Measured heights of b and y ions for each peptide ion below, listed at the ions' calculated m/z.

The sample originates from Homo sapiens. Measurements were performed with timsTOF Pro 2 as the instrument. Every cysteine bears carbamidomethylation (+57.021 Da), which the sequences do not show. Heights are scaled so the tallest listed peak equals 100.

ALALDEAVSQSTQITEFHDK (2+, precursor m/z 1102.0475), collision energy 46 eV
• 256.166, 73 "b3"
• 262.140, 65 "y2"
• 369.250, 90 "b4"
• 399.199, 60 "y3"
• 484.277, 68 "b5"
• 546.267, 44 "y4"
• 613.319, 40 "b6"
• 675.310, 87 "y5"
• 684.356, 84 "b7"
• 776.357, 35 "y6"
• 783.425, 100 "b8"
• 870.457, 34 "b9"
• 889.441, 18 "y7"
• 1205.580, 18 "y10"

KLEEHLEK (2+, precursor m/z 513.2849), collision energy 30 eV
• 276.155, 100 "y2"
• 371.229, 21 "b3"
• 389.239, 11 "y3"
• 500.271, 38 "b4"
• 526.298, 55 "y4"
• 637.330, 24 "b5"
• 655.341, 29 "y5"
• 750.414, 33 "b6"
• 784.384, 11 "y6"
• 879.457, 9 "b7"
• 897.468, 21 "y7"

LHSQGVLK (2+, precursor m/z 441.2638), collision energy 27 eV
• 251.150, 86 "b2"
• 260.197, 26 "y2"
• 338.182, 23 "b3"
• 359.265, 22 "y3"
• 416.287, 20 "y4"
• 466.241, 15 "b4"
• 523.262, 40 "b5"
• 544.345, 26 "y5"
• 622.331, 55 "b6"
• 631.377, 100 "y6"
• 735.415, 10 "b7"
• 768.436, 30 "y7"